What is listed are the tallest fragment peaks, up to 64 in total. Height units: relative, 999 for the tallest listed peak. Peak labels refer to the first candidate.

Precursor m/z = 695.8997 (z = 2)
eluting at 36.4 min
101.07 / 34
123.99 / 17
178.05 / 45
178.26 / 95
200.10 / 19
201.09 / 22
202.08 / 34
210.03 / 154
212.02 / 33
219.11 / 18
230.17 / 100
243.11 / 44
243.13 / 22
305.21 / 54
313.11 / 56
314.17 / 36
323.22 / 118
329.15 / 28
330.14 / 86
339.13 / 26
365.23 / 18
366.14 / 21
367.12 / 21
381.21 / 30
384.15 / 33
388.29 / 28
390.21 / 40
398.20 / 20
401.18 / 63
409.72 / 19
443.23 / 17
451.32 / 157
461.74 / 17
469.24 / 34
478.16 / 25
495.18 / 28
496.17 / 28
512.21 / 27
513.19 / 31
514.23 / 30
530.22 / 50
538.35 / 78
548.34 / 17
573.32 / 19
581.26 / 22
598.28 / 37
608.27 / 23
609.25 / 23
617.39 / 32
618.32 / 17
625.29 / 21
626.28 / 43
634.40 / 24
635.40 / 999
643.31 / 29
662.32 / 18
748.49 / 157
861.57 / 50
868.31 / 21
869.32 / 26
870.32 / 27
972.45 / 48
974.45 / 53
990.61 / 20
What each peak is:
y1: 451.32
y2: 538.35
y3: 635.40
y4: 748.49
y5: 861.57
y6: 990.61
b2: 202.08
b3: 330.14
b4: 401.18
b5: 530.22
b6: 643.31
y3-H2O: 617.39
b3-NH3: 313.11
b4-NH3: 384.15
b5-H2O: 512.21
b5-NH3: 513.19
b6-H2O: 625.29
b6-NH3: 626.28
QA internal: 200.10
AE internal: 201.09
NQ internal: 243.11
EL internal: 243.13
AEL internal: 314.17
QAE internal: 329.15
immonium Q: 101.07
intact tag: 305.21
Match: SNQAELLPSK[+304.2071] (99%)
Modified residues: a TMTpro tag on K10
Molecular formula: C54[13C]7H104N14[15N]2O20
Calculated mass: 1389.7788 Da
Error: +4.3 ppm
Intensity explained: 62%
Cleavages seen: 8 of 9
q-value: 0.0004
Organism: Mus musculus
Stretches of unproven order: S1-N2

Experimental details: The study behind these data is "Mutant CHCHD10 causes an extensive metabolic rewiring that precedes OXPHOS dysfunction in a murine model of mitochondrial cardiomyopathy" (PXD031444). Sample from Mus musculus. The proteins had been digested by trypsin. The spectra come from Orbitrap Fusion Lumos, and fragmentation was by HCD.